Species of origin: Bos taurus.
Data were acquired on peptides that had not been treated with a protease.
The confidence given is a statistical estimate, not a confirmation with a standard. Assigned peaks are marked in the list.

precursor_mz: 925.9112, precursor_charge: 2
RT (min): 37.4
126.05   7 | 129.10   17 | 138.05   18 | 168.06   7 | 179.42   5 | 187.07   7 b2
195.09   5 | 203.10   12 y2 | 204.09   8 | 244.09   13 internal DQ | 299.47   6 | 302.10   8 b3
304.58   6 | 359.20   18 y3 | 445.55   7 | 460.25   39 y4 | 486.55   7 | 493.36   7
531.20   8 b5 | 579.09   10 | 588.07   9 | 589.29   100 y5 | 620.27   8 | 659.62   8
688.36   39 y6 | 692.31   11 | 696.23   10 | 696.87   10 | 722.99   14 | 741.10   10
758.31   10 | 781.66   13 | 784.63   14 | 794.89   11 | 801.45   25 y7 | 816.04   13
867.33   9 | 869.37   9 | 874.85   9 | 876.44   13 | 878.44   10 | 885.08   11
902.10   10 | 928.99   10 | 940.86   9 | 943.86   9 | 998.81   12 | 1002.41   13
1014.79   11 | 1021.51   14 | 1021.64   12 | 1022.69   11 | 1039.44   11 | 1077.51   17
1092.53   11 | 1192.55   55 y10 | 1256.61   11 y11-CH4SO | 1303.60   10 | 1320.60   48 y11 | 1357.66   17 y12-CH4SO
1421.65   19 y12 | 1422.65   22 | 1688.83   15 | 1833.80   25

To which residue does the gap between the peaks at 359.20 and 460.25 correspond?
Measured gap 101.05 versus residue mass 101.05: a match to threonine (T).

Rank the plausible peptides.
1) GEDQTQDM[Oxidation]ELVETRPS: 0.99

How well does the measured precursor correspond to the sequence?
Using the theoretical m/z of 925.9073, one obtains an error of +4.2 ppm.

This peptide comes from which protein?
BOLA class I histocompatibility antigen, alpha chain BL3-6 (P13752), residues 242 to 257; the same sequence is also encoded elsewhere (other genes: 108).

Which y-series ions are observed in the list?
y2, y3, y4, y5, y6, y7, y10, y11 and y12.